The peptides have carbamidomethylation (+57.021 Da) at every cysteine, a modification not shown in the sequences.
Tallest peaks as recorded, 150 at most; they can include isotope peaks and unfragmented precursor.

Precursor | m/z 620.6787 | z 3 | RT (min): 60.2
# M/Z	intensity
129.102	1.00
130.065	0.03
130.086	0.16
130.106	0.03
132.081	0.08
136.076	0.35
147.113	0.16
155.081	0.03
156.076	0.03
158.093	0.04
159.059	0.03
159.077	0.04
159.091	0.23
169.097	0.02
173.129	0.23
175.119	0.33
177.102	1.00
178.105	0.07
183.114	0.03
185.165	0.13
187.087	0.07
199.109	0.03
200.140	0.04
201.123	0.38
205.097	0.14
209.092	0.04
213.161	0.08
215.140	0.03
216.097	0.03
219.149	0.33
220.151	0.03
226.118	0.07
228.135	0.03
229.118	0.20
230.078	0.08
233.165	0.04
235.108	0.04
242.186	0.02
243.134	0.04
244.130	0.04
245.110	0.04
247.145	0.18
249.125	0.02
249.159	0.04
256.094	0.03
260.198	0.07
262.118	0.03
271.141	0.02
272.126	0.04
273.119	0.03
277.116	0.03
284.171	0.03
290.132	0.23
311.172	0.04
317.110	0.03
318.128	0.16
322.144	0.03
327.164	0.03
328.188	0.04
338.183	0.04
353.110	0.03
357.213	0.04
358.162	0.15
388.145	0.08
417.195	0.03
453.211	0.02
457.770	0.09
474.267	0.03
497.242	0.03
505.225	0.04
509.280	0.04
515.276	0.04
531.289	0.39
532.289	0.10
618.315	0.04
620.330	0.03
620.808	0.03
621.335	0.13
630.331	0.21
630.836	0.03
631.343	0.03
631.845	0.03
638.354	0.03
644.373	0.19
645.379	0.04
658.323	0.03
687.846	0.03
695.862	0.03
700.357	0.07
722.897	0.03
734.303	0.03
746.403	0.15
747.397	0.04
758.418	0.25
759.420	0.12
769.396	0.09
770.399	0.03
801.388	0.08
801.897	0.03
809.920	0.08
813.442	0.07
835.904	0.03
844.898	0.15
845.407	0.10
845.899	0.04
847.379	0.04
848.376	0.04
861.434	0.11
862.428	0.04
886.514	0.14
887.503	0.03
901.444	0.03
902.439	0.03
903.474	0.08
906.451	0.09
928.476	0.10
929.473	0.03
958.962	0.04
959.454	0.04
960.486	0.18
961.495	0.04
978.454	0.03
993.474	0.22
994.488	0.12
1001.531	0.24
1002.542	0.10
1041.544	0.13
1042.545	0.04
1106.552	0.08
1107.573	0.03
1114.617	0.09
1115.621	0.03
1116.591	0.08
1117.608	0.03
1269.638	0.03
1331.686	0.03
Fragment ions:
mz,ion
158.093,y1-NH3
175.119,y1
242.186,b2
357.213,b3
474.267,y4
531.289,y5
532.289,y5 isotope
631.343,y11++
631.845,y11++ isotope
644.373,y6
645.379,y6 isotope
695.862,y12++
746.403,b6
758.418,y7
759.420,y7 isotope
809.920,y14++
886.514,y8
1001.531,y9
1002.542,y9 isotope
1114.617,y10
1115.621,y10 isotope
Best match: LKDLEFIDKNIGGLER
Certainty: 0.99
Modifications: none
Molecular formula: C83H138N22O26
Calculated monoisotopic mass: 1859.0153 Da
Matched intensity: 19%
Bonds covered: 12 of 15
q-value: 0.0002
Source protein: Obg-like ATPase 1 (DPMN_128752, A0A9D4H1F8)
Taxon: Dreissena polymorpha
Stretches of unproven order: L1-K2, G13-E15
Probably mixed in: GFGGDSAYLSHMNTYIK [z=3] - y1 147.113, b2 205.097, y2 260.198, b3 262.118, y5 638.354, y6 769.396, y7 906.451

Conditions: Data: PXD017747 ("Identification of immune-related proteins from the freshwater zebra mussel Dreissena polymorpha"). Material from Dreissena polymorpha was analysed. The study looks for immune proteins of the zebra mussel Dreissena polymorpha by exposing pooled hemolymph ex vivo for 4 h to the protozoan Cryptosporidium parvum or to RNA poly I:C (a virus mimic), against unexposed controls. Hemocytes and plasma were analysed separately by label-free shotgun proteomics, with five replicates per condition and compartment. Cleaved with trypsin. Instrument used: Q Exactive HF.